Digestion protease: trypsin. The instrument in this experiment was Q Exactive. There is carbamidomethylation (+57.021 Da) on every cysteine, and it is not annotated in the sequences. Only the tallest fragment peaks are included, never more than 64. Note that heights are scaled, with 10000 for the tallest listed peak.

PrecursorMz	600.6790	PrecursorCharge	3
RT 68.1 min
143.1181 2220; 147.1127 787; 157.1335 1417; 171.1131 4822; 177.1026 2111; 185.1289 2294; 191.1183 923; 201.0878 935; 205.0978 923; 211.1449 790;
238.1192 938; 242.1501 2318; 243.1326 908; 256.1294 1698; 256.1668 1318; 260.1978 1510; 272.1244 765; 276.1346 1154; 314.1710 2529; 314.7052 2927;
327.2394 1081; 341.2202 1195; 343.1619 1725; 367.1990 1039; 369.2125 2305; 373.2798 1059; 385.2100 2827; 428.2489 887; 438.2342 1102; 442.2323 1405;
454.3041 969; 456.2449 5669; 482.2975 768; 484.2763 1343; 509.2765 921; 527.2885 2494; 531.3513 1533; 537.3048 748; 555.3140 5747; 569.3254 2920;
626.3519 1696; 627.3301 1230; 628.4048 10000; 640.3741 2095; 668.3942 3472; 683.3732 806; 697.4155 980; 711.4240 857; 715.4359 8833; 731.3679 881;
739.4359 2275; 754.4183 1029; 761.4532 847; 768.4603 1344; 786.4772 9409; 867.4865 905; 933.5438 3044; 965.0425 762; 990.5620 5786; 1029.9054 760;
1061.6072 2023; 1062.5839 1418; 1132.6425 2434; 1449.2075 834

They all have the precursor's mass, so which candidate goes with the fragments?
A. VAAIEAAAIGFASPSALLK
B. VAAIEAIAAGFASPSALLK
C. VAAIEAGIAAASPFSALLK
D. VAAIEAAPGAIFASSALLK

Choice B (VAAIEAIAAGFASPSALLK). For the b and y ions, the match counts are 16 for A, 19 for B, 10 for C and 9 for D.

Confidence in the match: 99%
Peak identities: a2 143.1181, y1 147.1127, internal-AI-28 157.1335, b2 171.1131, internal-GF-28 177.1026, internal-AI 185.1289, internal-EA 201.0878, internal-GF 205.0978, internal-ASP-18 238.1192, b3 242.1501, internal-IE 243.1326, internal-ASP 256.1294, internal-AAI 256.1668, y2 260.1978, internal-SPS 272.1244, internal-AGF 276.1346, internal-AIE 314.1710, y6^2 314.7052, internal-ASPS 343.1619, internal-PSAL 369.2125, y3 373.2798, internal-AAIE 385.2100, internal-PSALL 482.2975, b5 484.2763, y5 531.3513, b6-18 537.3048, b6 555.3140, y6 628.4048, b7 668.3942, y7-18 697.4155, y7 715.4359, b8 739.4359, y8-18 768.4603, y8 786.4772, b10 867.4865, y9 933.5438, y10 990.5620, y11 1061.6072, y12 1132.6425